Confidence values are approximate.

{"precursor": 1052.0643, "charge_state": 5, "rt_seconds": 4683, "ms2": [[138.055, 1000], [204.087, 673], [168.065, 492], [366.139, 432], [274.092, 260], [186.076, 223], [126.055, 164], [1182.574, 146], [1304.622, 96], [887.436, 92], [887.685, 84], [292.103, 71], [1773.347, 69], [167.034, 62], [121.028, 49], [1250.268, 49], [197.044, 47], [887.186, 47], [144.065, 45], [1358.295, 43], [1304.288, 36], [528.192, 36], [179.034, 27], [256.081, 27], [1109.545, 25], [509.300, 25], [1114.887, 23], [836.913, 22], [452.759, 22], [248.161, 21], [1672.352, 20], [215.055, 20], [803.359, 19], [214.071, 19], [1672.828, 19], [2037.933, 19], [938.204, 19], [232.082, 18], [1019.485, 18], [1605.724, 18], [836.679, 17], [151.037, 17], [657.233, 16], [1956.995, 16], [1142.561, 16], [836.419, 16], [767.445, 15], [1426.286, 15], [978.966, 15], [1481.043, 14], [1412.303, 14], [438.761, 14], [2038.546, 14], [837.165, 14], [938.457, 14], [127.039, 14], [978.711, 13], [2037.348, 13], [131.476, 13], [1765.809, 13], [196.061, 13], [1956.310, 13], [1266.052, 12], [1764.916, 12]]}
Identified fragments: none
ID: no reliable match
Neutral mass: 5255.285 Da

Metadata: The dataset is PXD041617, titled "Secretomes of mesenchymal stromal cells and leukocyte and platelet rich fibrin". The sample under study is from Homo sapiens. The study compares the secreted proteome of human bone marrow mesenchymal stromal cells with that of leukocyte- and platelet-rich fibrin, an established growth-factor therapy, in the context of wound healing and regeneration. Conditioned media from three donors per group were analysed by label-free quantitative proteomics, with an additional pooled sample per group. Peptides were produced with trypsin as the protease. Instrument and fragmentation method: LTQ Orbitrap Elite, HCD.